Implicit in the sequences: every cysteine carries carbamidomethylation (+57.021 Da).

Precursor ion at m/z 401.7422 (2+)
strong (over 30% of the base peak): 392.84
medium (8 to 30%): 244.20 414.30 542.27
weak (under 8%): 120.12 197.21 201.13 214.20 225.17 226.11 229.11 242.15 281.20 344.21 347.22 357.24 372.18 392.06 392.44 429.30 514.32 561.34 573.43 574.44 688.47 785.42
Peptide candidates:
- QLFGLPK (0.99)
Modifications: none
Elemental formula: C39H63N9O9
Calculated mass: 801.4749 Da
Precursor error: -6.3 ppm
Cleavages seen: 4 of 6
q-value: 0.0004
Fragment assignments: parent-H2O++ at 392.84 | y2 at 244.20 | b5-NH3 at 542.27 | y4 at 414.30 | y5 at 561.34 | b4-NH3 at 429.30 | b3-NH3 at 372.18 | y5++ at 281.20 | a2 at 214.20 | F immonium at 120.12 | y3 at 357.24 | b2 at 242.15 | b2-NH3 at 225.17

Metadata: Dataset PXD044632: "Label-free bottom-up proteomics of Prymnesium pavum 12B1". The biological source of the sample is Prymnesium parvum. Experimental condition: strain: 12B1; material: lyophilized cell pellet; extract: tryptic peptides (urea/SDS lysate). Protein digestion was performed with trypsin. Spectra were recorded on Orbitrap Fusion using CID fragmentation. Fragment tolerance: 0.5 m/z.